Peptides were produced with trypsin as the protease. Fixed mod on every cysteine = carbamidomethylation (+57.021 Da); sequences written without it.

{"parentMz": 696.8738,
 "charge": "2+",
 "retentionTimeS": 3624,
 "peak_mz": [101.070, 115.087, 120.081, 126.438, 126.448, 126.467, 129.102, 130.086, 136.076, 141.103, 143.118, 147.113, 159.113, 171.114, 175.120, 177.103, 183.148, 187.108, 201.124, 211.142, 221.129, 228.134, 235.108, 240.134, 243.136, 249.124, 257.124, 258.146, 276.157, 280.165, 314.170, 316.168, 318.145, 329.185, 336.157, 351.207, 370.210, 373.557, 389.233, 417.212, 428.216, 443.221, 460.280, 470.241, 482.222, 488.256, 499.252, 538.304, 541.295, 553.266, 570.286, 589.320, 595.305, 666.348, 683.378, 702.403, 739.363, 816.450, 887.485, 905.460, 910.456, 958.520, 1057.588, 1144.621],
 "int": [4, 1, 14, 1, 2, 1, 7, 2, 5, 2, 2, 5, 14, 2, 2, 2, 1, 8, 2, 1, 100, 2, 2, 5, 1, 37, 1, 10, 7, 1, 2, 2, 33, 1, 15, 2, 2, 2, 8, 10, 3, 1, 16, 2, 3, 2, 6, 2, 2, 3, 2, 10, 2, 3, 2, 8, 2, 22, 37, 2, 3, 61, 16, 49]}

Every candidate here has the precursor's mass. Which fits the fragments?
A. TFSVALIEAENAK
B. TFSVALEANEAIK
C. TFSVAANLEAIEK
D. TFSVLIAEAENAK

C (TFSVAANLEAIEK). Matched b and y fragment ions: 7 for A, 8 for B, 12 for C and 6 for D.

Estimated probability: 0.99
Peaks accounted for:
- imm(F), 120.081
- y1-H2O, 129.102
- y1-NH3, 130.086
- int VA-CO, 143.118
- y1, 147.113
- int SV-CO, 159.113
- int VA, 171.114
- int SV, 187.108
- a2, 221.129
- int NL, 228.134
- int FS, 235.108
- int LE, 243.136
- b2, 249.124
- int AAN, 257.124
- y2-H2O, 258.146
- y2, 276.157
- int LEA, 314.170
- b3-H2O, 318.145
- int SVAA, 329.185
- b3, 336.157
- int AANL, 370.210
- b4-H2O, 417.212
- int ANLE, 428.216
- y4, 460.280
- b5-H2O, 488.256
- y5, 589.320
- y6, 702.403
- y7, 816.450
- y8, 887.485
- y9, 958.520
- y10, 1057.588
- y11, 1144.621